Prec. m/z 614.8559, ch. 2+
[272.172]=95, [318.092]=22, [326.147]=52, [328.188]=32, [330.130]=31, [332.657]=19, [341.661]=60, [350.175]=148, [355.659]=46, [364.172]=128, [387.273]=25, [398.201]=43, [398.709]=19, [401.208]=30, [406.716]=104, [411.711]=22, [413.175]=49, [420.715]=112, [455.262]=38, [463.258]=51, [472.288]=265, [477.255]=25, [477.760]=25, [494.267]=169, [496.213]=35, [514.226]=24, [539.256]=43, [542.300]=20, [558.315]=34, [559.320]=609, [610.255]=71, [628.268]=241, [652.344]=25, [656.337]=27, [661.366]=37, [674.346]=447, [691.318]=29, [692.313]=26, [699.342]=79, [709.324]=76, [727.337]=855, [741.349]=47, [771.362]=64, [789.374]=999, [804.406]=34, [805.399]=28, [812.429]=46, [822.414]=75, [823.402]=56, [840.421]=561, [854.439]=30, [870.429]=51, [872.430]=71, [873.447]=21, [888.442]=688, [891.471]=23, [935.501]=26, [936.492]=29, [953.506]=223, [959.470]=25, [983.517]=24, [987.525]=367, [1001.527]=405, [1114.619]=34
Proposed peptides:
1. LKPTQFLEPR: fairly confident, 90%
Mods: none
Formula: C57H93N15O15
Calculated mass: 1227.6976 Da
Error: -0.3 ppm
Share of listed intensity explained: 9%
Cleavages seen: 4 of 9
Protein's organism: Myxococcus xanthus
Order not fixed by the main ion series: P3-Q5, F6-E8, P9-R10
Fragment annotation: 272.17 y2, 494.27 y8²⁺, 558.32 y9²⁺, 661.37 y5, 873.45 y7-NH3, 987.53 y8
Probable co-eluting peptide: STHSTNVLLVDDSPTVR (3+), giving 326.15 b3, 413.18 b4, 472.29 y4, 514.23 b5, 559.32 y5, 628.27 b6, 674.35 y6, 727.34 b7, 789.37 y7, 840.42 b8, 888.44 y8, 953.51 b9, 1001.53 y9

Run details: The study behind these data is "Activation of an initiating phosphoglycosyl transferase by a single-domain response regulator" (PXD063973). The sample comes from Myxococcus xanthus DK 1622. The sample was digested using trypsin. Mass spectrometer: Orbitrap Exploris 480. Fragmentation method: HCD.